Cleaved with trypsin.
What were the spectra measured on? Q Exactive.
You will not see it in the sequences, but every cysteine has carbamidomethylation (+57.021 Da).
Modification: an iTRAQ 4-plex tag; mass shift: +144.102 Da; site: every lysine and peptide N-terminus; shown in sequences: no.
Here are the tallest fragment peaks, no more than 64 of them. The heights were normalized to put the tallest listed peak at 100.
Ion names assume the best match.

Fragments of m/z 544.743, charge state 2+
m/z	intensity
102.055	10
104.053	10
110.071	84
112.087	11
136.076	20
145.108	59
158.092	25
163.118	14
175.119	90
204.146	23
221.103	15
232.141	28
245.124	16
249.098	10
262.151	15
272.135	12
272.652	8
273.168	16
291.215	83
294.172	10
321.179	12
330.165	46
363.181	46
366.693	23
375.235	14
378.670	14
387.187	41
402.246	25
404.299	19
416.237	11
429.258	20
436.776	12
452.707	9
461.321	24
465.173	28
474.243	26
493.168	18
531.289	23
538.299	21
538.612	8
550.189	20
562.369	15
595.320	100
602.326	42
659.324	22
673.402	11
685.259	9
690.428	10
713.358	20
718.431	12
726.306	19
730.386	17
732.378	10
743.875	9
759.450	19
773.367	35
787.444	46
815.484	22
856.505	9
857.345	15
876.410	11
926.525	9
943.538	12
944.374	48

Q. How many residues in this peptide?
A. The peptide has 8 residues.

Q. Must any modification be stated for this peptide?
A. None.

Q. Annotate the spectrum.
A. {"y(1)": 175.119, "intact tag": 145.108, "y(3)": 363.181, "b(1)": 232.141, "y(1)-NH3": 158.092, "a(1)": 204.146, "immonium Y": 136.076, "b(5)": 726.306, "b(6)": 857.345, "immonium R-NH3": 112.087, "immonium M": 104.053, "immonium E": 102.055}

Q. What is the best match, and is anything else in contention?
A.
* SSYEDMGR | 95%

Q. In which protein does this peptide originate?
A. Aconitate hydratase, mitochondrial (Aco2, Q99KI0), residues 388 to 395.

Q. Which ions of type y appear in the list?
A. y1 and y3.